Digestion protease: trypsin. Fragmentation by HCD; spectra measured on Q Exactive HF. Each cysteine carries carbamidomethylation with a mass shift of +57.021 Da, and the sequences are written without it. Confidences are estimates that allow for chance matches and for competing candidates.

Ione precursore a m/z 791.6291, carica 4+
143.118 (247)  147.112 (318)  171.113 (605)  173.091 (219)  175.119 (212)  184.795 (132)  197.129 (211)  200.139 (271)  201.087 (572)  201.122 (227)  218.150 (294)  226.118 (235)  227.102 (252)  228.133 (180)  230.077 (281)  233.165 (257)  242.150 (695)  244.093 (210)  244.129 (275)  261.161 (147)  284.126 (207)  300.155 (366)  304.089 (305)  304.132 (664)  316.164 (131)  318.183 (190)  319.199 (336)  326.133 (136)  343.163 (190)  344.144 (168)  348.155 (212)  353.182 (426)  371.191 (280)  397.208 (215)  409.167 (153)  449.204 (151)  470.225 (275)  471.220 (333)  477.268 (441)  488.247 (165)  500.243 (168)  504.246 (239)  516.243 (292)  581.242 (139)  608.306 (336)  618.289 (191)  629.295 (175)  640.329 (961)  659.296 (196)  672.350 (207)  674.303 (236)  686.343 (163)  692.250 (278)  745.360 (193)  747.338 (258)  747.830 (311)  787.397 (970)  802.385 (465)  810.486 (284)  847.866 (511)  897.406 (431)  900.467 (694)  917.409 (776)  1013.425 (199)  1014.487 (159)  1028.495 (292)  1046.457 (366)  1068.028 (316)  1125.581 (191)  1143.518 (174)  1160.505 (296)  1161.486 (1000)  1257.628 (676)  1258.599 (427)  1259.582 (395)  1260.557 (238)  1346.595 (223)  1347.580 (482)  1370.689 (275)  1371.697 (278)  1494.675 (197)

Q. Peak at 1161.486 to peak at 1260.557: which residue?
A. A residue mass of 99.068, that of valine (V), matches the observed gap of 99.071.

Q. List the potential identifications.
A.
1. KDPEGLFLQDNIVAEFSVDEN(deam)GHMSATAK (confidence 0.99)

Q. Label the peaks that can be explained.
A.
mz,ion
143.12,internal GL-CO
147.11,y(1)
171.11,internal GL
173.09,internal AT
200.14,y(2)-H2O
201.09,internal AE
201.12,y(2)-NH3
218.15,y(2)
226.12,b(2)-H2O
227.10,b(2)-NH3
228.13,internal NI
230.08,internal DN
233.17,internal LF-CO
242.15,internal LQ
244.09,internal QD
244.13,b(2)
261.16,internal LF
284.13,internal PEG
300.16,internal EGL
318.18,internal GLF
319.20,y(3)
326.13,internal VDE-H2O
343.16,internal DNI
344.14,internal VDE
348.16,internal AEF
397.21,internal PEGL
449.20,internal FSVD
470.23,b(4)
471.22,internal LQDN
477.27,y(5)
504.25,internal FLQD
581.24,y(11) 2+
608.31,y(6)
640.33,b(6)
674.30,y(13) 2+
745.36,y(7)
747.83,y(14) 2+
787.40,b(7)
802.39,y(8)
847.87,y(16) 2+
897.41,y(17) 2+
900.47,b(8)
917.41,y(9)
1046.46,y(10)
1161.49,y(11)
1257.63,b(11)
1260.56,y(12)
1347.58,y(13)
1370.69,b(12)
1371.70,b(12) M+1
1494.68,y(14)

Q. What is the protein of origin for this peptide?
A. Retinol-binding protein 4 (RBP4, P18902), residues 30 to 58.

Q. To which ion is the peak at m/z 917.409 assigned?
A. m/z 917.409 is assigned as y(9), that is, the last 9 residues (NGHMSATAK), charge 1+.